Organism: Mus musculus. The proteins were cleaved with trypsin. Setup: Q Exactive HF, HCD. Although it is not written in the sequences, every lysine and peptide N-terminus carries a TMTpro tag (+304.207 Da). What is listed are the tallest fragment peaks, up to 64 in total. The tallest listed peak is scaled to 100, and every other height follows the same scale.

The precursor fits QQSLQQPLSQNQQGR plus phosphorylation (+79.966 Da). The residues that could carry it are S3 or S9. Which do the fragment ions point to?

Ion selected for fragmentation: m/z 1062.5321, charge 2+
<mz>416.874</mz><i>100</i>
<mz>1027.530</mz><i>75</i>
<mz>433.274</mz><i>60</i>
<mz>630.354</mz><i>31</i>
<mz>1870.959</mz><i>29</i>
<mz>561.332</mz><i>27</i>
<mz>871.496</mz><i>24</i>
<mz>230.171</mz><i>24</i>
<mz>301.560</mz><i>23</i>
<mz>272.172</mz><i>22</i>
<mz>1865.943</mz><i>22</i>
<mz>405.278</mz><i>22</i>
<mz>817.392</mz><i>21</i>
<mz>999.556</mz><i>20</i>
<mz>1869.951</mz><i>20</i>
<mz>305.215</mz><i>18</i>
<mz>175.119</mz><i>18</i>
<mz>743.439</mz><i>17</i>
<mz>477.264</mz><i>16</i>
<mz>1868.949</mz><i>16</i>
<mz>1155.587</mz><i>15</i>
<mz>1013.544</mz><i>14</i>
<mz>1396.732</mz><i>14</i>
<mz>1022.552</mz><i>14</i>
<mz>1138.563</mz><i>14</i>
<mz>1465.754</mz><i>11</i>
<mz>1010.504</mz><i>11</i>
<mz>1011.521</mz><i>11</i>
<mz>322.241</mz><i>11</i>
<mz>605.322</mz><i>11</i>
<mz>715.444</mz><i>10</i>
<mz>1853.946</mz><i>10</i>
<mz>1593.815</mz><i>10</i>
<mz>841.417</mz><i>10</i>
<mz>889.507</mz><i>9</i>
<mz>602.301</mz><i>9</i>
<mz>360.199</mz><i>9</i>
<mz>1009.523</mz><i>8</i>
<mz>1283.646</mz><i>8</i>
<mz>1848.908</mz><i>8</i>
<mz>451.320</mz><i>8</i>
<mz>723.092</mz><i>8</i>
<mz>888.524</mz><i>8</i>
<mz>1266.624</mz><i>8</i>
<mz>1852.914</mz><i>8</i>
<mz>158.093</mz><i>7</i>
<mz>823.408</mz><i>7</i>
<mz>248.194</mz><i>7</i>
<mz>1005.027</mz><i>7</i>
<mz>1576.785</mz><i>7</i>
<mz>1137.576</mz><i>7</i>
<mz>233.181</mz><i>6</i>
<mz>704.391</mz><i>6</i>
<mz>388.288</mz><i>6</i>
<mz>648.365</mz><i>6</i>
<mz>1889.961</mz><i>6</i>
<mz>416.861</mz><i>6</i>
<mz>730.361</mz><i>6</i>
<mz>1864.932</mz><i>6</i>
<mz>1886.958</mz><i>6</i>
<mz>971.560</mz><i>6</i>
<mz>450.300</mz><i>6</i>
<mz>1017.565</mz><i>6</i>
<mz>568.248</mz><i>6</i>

It sits on S3: QQS[Phospho]LQQPLSQNQQGR. The fragment evidence, y7 at 817.392, y9 at 1027.530 and y10 at 1155.587, agrees with S3 but not with S9.

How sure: 99%
What each peak is:
y1-NH3: 158.093
y1: 175.119
tag ion: 305.215
y3: 360.199
a1: 405.278
b1: 433.274
b2: 561.332
y5: 602.301
b3-H3PO4: 630.354
y6: 730.361
b4-H3PO4: 743.439
y7: 817.392
b4-H2O: 823.408
b4: 841.417
b5-H3PO4: 871.496
b6-H3PO4: 999.556
y9-H2O: 1009.523
y9-NH3: 1010.504
precursor-H3PO4++: 1013.544
y9: 1027.530
y10-H2O: 1137.576
y10-NH3: 1138.563
y10: 1155.587
y11-NH3: 1266.624
y11: 1283.646
y12: 1396.732
y13-H3PO4: 1465.754
y14-H3PO4: 1593.815